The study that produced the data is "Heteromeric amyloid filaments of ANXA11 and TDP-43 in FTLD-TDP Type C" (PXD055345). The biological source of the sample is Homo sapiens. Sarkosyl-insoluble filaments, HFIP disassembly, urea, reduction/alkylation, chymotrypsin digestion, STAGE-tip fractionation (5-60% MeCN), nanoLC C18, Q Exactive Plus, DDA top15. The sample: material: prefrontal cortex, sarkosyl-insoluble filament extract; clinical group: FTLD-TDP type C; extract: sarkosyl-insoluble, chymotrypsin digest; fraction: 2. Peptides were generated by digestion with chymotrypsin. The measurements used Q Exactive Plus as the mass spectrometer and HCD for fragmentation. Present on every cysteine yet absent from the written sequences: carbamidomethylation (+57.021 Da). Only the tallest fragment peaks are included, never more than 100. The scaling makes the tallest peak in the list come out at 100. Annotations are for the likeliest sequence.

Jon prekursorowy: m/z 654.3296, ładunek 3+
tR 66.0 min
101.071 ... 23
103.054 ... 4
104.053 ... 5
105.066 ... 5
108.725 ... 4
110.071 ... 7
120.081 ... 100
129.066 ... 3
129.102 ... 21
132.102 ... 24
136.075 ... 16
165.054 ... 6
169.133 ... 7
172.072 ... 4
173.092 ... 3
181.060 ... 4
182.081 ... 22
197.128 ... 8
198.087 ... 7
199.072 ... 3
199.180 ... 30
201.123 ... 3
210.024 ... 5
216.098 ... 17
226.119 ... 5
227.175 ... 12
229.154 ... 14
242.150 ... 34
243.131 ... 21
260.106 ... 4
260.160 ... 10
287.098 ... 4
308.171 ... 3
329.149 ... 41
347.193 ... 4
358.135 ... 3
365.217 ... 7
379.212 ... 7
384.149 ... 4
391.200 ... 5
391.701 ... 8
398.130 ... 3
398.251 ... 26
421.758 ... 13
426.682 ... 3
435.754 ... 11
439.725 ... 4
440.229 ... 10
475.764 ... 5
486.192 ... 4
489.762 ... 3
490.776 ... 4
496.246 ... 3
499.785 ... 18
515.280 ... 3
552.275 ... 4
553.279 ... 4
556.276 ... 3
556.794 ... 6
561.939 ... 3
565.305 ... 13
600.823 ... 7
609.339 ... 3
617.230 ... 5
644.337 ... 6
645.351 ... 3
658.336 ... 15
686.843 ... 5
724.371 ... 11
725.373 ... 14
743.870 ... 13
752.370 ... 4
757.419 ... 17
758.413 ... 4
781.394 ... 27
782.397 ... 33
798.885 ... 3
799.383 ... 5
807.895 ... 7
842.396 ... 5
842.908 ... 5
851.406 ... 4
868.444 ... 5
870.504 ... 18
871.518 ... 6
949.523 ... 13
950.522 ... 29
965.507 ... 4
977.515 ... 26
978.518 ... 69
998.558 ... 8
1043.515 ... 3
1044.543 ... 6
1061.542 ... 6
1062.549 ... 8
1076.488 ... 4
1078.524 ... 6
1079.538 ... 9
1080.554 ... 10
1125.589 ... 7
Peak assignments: immonium Q = 101.071 | immonium M = 104.053 | y_1+ = 132.102 | b_2-NH3+ = 226.119 | y_2-H2O+ = 242.150 | y_2-NH3+ = 243.131 | y_2+ = 260.160 | internal DGN = 287.098 | y_3+ = 347.193 | internal ADGN = 358.135 | b_7++ = 379.212 | b_8++ = 435.754 | b_9-H2O++ = 490.776 | b_9++ = 499.785 | b_5-NH3+ = 556.276 | b_10-NH3++ = 556.794 | b_10++ = 565.305 | b_11++ = 600.823 | b_6+ = 644.337 | b_12++ = 658.336 | b_13++ = 686.843 | b_14++ = 743.870 | b_7+ = 757.419 | b_15-H2O++ = 798.885 | b_15-NH3++ = 799.383 | b_15++ = 807.895 | b_16-NH3++ = 842.908 | b_16++ = 851.406 | b_8+ = 870.504 | b_9+ = 998.558
Candidates, best first:
* NKKDSALIQMADGNQSQL 99%
Modified residues: none; Monoisotopic mass: 1959.9684 Da; Intensity explained: 28%; Cleavages seen: 12 of 17; Protein: Polypyrimidine tract-binding protein 2 (PTBP2, Q9UKA9); Residues whose order the peaks leave open: N1-A6
Probable second peptide in the scan: RIQPNDGPVFY (2+), giving y_1+ = 182.081 | y_2+ = 329.149 | b_3+ = 398.251 | b_6+ = 724.371 | b_7+ = 781.394 | b_9+ = 977.515